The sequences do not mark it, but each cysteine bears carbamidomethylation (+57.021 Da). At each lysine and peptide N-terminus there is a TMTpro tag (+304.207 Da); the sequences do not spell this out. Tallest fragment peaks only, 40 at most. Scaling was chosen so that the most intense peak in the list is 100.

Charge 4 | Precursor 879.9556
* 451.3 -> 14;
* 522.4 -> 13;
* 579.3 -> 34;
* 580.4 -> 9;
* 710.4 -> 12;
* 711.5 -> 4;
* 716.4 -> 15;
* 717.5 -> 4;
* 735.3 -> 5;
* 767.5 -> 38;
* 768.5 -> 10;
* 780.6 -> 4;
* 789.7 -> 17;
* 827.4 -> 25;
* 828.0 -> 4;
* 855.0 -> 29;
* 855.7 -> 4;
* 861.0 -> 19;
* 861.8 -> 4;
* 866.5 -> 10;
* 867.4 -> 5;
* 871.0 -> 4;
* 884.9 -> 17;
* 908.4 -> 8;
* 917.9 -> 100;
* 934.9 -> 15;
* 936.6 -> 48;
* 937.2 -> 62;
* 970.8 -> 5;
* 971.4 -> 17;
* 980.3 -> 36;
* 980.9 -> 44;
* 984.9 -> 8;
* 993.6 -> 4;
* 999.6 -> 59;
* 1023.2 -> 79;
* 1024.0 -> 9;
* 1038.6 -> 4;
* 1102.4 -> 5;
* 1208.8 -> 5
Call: APQDPASMPCTRPPSAPHYLTAVGMGAK
Confidence: 0.99
Also possible: none
PTMs: only the fixed ones | Explained intensity: 71% | Bonds covered: 12 of 27 | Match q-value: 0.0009 | Source protein: Ephrin type-A receptor 2 (EPHA2, P29317) | Residues: 316-343 | Measured neutral mass: 3515.793 Da | Order not fixed by the main ion series: A1-D4, P5-S7, M8-A16, P17-Y19
Marked peaks: {"451.3": "y1+", "522.4": "y2+", "579.3": "y3+", "580.4": "y3+ isotope", "710.4": "y4+", "711.5": "y4+ isotope", "716.4": "b4+", "717.5": "b4+ isotope", "767.5": "y5+", "768.5": "y5+ isotope", "789.7": "b19+++", "827.4": "b20+++", "861.0": "b21+++", "866.5": "y6+", "917.9": "b23+++", "936.6": "b24+++", "971.4": "b7+", "980.3": "b25+++", "984.9": "b16++", "999.6": "b26+++", "1023.2": "b27+++", "1038.6": "y8+"}

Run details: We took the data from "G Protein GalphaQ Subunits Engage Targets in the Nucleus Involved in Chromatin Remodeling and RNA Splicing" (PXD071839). Organism(s): Homo sapiens. Recorded for this sample: strain: HEK293A; material: cells; extract: streptavidin pulldown of biotinylated proteins; multiplexed conditions: Galphaq(Q209L)-TurboID, Galphaq(wild type)-TurboID, TurboID-CaaX control. The protein sample was treated with trypsin for digestion. Fragmentation by CID; spectra measured on Orbitrap Fusion. Fragment masses are of low resolution, good to about 0.5 m/z.